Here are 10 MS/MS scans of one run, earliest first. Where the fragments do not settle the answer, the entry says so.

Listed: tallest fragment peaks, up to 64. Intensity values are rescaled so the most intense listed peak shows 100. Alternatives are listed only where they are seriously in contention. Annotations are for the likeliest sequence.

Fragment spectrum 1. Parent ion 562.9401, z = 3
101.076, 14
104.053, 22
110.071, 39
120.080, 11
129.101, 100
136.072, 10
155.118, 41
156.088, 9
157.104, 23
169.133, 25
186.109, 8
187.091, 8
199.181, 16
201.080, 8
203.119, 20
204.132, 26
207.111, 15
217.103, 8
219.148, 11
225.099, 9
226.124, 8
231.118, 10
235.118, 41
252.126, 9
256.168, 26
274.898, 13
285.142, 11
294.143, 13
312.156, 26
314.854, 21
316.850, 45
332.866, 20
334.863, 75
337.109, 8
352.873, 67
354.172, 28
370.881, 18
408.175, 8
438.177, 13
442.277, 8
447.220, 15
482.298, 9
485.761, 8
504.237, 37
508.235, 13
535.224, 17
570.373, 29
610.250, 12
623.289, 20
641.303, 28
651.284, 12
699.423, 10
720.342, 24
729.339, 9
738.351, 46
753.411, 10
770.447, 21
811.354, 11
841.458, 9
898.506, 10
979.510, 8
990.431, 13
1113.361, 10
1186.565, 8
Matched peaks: 104.053 is imm M, 110.071 is imm H, 129.101 is a2, 187.091 is y4-NH3++, 204.132 is y2, 256.168 is b3, 312.156 is internal-PVD, 447.220 is y5, 504.237 is y6, 535.224 is internal-PHGGGE, 623.289 is y7-H2O, 641.303 is y7, 720.342 is y8-H2O, 738.351 is y8, 990.431 is y10, 1186.565 is y12
Top candidate: GVVMNPVDHPHGGGEGK - 99%
Elemental formula: C71H111N23O23S; Precursor mass error: +2.4 ppm; Protein match: Large ribosomal subunit protein uL2 (rplB, Q8NT05); Precursor neutral mass: 1685.798 Da; Order not fixed by the main ion series: G1-V3, M4-N5, P6-V7, D8-H9, G13-E15, G16-K17

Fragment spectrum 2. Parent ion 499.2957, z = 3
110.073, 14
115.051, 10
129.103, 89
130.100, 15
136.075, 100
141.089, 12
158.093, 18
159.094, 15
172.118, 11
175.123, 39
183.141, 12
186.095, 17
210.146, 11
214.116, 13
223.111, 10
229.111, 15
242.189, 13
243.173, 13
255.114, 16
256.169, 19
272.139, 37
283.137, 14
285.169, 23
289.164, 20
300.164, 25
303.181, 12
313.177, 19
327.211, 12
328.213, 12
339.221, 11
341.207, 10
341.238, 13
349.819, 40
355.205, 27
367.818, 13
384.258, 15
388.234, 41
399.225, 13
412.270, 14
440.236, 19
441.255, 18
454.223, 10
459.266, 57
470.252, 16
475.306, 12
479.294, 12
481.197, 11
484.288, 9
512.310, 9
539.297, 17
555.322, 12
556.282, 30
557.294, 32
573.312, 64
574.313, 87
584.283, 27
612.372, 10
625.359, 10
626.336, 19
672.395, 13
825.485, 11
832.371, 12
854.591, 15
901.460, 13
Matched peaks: 158.093 is y1-NH3, 175.123 is y1, 242.189 is b2, 256.169 is internal-VVG, 272.139 is y2-NH3, 289.164 is y2, 388.234 is y3, 459.266 is y4, 556.282 is y5-NH3, 573.312 is y5
Top candidate: IKVVGVGGGGVNAVNR - 90%
Elemental formula: C64H114N22O19; Precursor mass error: +1.5 ppm; Protein match: Cell division protein FtsZ (ftsZ, P94337); Precursor neutral mass: 1494.865 Da; Order not fixed by the main ion series: I1-K2, V3-V11

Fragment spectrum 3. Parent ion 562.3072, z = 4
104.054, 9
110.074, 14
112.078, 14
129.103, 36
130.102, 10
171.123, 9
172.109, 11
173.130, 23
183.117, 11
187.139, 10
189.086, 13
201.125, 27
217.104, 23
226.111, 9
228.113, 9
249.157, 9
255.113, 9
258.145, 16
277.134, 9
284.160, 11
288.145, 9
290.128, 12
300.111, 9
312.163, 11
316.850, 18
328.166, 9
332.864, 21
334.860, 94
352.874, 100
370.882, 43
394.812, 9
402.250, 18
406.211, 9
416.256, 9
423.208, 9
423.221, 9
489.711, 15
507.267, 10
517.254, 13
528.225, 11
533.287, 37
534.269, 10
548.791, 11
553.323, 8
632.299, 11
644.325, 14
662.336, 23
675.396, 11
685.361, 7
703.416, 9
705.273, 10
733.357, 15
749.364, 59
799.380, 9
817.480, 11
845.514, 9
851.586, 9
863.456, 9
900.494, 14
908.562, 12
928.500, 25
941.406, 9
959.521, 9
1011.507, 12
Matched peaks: 104.054 is imm M, 110.074 is imm H, 173.130 is a2, 201.125 is b2, 258.145 is b3, 402.250 is y3, 423.208 is y7-NH3++, 533.287 is y4, 644.325 is y5-H2O, 662.336 is y5, 749.364 is y6, 959.521 is y18++
Top candidate: TVGAKPVVVHGGGPQISEMLNR - 90%
Elemental formula: C97H164N30O29S; Precursor mass error: -0.2 ppm; Protein match: Acetylglutamate kinase (argB, Q59281); Precursor neutral mass: 2245.200 Da; Order not fixed by the main ion series: T1-V2, K5-I16, L20-R22

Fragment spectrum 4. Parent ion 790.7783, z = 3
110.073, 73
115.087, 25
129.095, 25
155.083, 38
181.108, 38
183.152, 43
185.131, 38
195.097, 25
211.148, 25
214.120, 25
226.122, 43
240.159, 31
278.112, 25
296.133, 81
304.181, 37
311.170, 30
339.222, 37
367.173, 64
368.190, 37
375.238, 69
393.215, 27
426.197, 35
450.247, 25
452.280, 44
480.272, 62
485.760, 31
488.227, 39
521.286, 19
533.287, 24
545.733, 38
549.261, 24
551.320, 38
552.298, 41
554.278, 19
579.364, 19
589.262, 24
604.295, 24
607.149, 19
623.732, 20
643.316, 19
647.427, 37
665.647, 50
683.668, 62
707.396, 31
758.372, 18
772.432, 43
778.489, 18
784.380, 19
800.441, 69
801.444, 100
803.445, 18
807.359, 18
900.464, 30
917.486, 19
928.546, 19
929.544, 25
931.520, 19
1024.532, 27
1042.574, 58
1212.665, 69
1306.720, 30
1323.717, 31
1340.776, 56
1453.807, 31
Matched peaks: 110.073 is imm H, 296.133 is b3, 311.170 is internal-PVN, 367.173 is b4, 375.238 is y3, 426.197 is internal-PVND, 533.287 is b6-H2O, 604.295 is y5, 707.396 is b8, 800.441 is y7, 1042.574 is y9, 1212.665 is y11, 1323.717 is y12-NH3, 1453.807 is y13
Top candidate: TGHALAVGPILQGLNKPVNDLSR - 90%
Elemental formula: C104H176N32O31; Precursor mass error: -2.0 ppm; Protein match: Phosphate acetyltransferase (pta, P77844); Precursor neutral mass: 2369.313 Da; Order not fixed by the main ion series: T1-H3, L5-G8, P9-I10, L11-Q12, G13-L14, N15-K16, P17-V18, N19-D20, L21-R23

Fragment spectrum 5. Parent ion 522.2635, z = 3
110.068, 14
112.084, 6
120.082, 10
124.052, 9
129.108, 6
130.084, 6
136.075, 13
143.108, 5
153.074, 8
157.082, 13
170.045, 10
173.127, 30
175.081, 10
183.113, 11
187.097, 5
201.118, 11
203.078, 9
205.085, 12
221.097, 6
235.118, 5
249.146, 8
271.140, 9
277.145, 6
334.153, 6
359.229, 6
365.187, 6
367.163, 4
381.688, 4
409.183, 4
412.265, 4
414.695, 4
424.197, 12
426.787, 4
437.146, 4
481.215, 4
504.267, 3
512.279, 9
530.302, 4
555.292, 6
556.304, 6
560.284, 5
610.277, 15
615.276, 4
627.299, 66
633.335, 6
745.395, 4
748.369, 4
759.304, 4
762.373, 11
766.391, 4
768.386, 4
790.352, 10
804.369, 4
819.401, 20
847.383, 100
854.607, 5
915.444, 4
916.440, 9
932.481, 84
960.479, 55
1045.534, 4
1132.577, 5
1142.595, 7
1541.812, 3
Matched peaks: 120.082 is imm F, 136.075 is imm Y, 205.085 is y2, 277.145 is b2-NH3, 424.197 is b7++, 512.279 is b4, 610.277 is b5-NH3, 627.299 is b5, 762.373 is a6, 790.352 is b6, 847.383 is b7, 932.481 is a8, 960.479 is b8, 1142.595 is b10-H2O
Top candidate: RHAFDYGLISLSDA - 90%
Elemental formula: C70H105N19O22; Precursor mass error: +0.3 ppm; Protein match: Ribosome hibernation promoting factor (hpf, Q8NSB7); Precursor neutral mass: 1563.769 Da; Order not fixed by the main ion series: R1-F4, I9-S12, D13-A14

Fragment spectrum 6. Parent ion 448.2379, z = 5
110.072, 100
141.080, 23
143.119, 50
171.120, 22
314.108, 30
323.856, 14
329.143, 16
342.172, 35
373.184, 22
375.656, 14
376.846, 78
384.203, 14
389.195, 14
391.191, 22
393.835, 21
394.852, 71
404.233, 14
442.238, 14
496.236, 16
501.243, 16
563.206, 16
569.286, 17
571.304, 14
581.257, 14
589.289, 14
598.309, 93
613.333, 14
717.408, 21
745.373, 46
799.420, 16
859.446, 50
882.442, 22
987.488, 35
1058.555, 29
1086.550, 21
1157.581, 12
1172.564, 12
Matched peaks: 110.072 is imm H, 143.119 is a2, 373.184 is y6++, 384.203 is internal-VHF, 404.233 is y3, 442.238 is b8-NH3++, 598.309 is y5, 745.373 is y6, 859.446 is y15-H2O++, 882.442 is y7
Top candidate: AVVTMRELLDAGVHFGHQTR - 60%; other - 40%
Precursor neutral mass: 2236.153 Da

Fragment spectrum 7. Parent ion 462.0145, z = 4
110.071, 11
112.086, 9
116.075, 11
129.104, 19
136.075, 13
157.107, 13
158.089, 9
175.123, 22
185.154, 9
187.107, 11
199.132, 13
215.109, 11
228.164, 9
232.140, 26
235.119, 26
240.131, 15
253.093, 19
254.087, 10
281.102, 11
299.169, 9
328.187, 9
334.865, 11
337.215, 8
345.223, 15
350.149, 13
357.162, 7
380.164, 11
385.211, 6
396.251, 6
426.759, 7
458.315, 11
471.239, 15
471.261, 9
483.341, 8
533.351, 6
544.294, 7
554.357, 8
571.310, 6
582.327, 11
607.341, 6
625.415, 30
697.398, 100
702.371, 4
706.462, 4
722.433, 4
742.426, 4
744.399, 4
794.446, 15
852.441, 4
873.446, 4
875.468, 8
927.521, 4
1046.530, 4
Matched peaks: 110.071 is imm H, 112.086 is imm R-NH3, 157.107 is y1-H2O, 232.140 is y2, 328.187 is internal-DVL, 345.223 is y3, 458.315 is y4, 697.398 is b7, 794.446 is b8, 1046.530 is b10
Top candidate: LLRGAADPHDVLEILGR - 90%
Elemental formula: C81H137N25O24; Precursor mass error: +1.1 ppm; Protein match: DNA-directed RNA polymerase subunit beta' (rpoC, Q8NT25); Precursor neutral mass: 1844.029 Da; Order not fixed by the main ion series: L1-D7, H9-D10, V11-E13, G16-R17

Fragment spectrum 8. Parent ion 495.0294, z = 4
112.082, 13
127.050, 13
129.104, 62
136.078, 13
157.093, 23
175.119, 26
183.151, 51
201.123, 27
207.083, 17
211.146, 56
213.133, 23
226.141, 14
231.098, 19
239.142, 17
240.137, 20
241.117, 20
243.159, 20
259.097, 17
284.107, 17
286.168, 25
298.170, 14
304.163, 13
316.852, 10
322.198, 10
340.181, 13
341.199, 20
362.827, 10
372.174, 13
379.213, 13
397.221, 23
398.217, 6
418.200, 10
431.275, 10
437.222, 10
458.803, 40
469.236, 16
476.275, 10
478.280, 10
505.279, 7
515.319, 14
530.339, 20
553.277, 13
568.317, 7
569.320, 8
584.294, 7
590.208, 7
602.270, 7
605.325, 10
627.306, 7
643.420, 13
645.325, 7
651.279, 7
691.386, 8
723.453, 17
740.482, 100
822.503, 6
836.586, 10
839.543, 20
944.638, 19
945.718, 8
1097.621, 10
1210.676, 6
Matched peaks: 175.119 is y1, 372.174 is internal-LEE, 431.275 is y3, 530.339 is y4, 643.420 is y5, 723.453 is y6-NH3, 740.482 is y6, 839.543 is y7, 1097.621 is y9
Top candidate: GDLGVEVPLEEVPLVQKR - 90%
Elemental formula: C88H149N23O28; Precursor mass error: -2.9 ppm; Protein match: Pyruvate kinase (pyk, Q46078); Precursor neutral mass: 1976.088 Da; Order not fixed by the main ion series: G1-L9, Q16-K17

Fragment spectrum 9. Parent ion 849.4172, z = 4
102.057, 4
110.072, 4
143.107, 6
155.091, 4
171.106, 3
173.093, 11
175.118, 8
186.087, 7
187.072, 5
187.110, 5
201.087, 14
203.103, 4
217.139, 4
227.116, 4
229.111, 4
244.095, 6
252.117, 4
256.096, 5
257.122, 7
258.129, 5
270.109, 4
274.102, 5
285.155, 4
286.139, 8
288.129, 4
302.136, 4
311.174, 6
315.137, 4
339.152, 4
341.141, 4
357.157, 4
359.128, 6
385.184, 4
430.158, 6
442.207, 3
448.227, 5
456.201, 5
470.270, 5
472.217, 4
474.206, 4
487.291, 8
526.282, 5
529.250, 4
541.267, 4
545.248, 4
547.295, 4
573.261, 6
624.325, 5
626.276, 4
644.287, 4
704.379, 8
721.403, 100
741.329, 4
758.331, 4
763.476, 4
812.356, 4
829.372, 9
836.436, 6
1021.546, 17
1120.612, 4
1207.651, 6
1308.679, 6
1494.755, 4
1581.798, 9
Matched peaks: 110.072 is imm H, 173.093 is a2, 175.118 is y1, 186.087 is internal-AN, 187.072 is internal-AD, 201.087 is b2, 257.122 is internal-ANA, 274.102 is internal-ASD, 285.155 is internal-VAN, 286.139 is internal-DVA, 302.136 is internal-SDV, 341.141 is b4-H2O, 448.227 is internal-PHNV, 470.270 is y4-NH3, 487.291 is y4, 547.295 is internal-PHNVV, 573.261 is b6, 626.276 is b7-H2O, 644.287 is b7, 704.379 is y6-NH3, 721.403 is y6, 758.331 is b8, 812.356 is b9-NH3, 829.372 is b9, 836.436 is y7, 1021.546 is y9, 1120.612 is y10, 1207.651 is y11, 1308.679 is y12, 1494.755 is y14, 1581.798 is y15
Top candidate: AEASDVANAVLDGADAVMLSGETSVGKDPHNVVR - 90%
Elemental formula: C141H232N42O53S; Precursor mass error: -2.2 ppm; Protein match: Pyruvate kinase (pyk, Q46078); Precursor neutral mass: 3393.640 Da; Order not fixed by the main ion series: A1-E2, A3-V6, V10-L19, G21-E22, G26-K27, P29-H30, N31-V33

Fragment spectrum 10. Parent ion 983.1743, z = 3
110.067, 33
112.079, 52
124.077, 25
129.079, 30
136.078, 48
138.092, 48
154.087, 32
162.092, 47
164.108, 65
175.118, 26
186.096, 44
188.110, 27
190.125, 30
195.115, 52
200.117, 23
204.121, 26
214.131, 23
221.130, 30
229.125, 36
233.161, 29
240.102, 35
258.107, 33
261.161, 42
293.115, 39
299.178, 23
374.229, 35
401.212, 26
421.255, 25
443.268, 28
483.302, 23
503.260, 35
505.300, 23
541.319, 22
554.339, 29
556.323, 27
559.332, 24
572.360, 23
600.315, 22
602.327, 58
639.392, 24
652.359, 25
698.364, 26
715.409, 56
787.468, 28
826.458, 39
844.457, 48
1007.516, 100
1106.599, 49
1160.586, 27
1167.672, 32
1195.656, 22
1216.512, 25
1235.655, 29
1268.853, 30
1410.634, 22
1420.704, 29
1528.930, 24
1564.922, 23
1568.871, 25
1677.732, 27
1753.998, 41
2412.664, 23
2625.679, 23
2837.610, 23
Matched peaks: 136.078 is imm Y, 175.118 is y1, 233.161 is a2, 261.161 is b2, 503.260 is y4, 541.319 is b5-H2O, 559.332 is b5, 602.327 is y5, 715.409 is y6, 844.457 is y7, 1007.516 is y8, 1106.599 is y9, 1420.704 is y12
Top candidate: FLGQILGEVIAEQEGQEVYELVEQAR - 90%
Elemental formula: C131H207N33O44; Precursor mass error: +1.2 ppm; Protein match: Phosphoenolpyruvate carboxylase (ppc, P12880); Precursor neutral mass: 2946.501 Da; Order not fixed by the main ion series: F1-L2, G3-I5, L6-E14, G15-E17, E23-A25

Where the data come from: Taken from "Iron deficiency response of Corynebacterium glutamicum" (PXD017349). The sample is from Corynebacterium glutamicum ATCC 13032. The digestion used trypsin. Measured on TripleTOF 6600.